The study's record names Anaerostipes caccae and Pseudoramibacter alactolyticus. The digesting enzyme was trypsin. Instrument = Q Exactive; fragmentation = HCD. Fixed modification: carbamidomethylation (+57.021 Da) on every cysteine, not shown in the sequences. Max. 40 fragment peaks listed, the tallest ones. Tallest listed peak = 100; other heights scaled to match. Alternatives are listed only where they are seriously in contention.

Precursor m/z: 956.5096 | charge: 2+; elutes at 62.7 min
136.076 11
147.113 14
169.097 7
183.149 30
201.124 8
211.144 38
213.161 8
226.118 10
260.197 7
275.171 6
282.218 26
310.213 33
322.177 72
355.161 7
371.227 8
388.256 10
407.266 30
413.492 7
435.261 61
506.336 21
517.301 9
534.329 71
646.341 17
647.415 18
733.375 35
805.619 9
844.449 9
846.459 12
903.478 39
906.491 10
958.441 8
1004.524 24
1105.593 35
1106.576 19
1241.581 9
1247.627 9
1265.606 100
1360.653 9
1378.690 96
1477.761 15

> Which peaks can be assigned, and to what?
- 147.113: y1 +K
- 260.197: y2 +L
- 388.256: y3 +Q
- 517.301: y4 +E
- 646.341: y5 +E
- 733.375: y6 +S
- 846.459: y7 +L
- 903.478: y8 +G
- 1004.524: y9 +T
- 1265.606: y11 +CT
- 1378.690: y12 +L
- 1477.761: y13 +V
- 844.449: y15^2 +PL
- 322.177: b3 +(pyro)-QIP
- 435.261: b4 +L
- 534.329: b5 +V
- 647.415: b6 +L
- 371.227: y3-NH3
- 407.266: a4
- 506.336: a5
- 183.149: internal-IP-CO
- 201.124: internal-LS
- 211.144: internal-IP
- 213.161: internal-LV
- 310.213: internal-PLV

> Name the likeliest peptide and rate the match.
{"(pyro)-QIPLVLCTTGLSEEQLK": 0.99}

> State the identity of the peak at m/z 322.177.
m/z 322.177 represents b3, namely the first 3 residues (QIP), charge 1+.

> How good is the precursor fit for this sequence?
With a calculated m/z of 956.5084, the error comes to +1.2 ppm.

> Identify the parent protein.
4-hydroxy-tetrahydrodipicolinate reductase (dapB, B0M934, Anaerostipes caccae), residues 79 to 95.

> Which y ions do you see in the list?
y1, y2, y3, y4, y5, y6, y7, y8, y9, y11, y12, y13 and y15.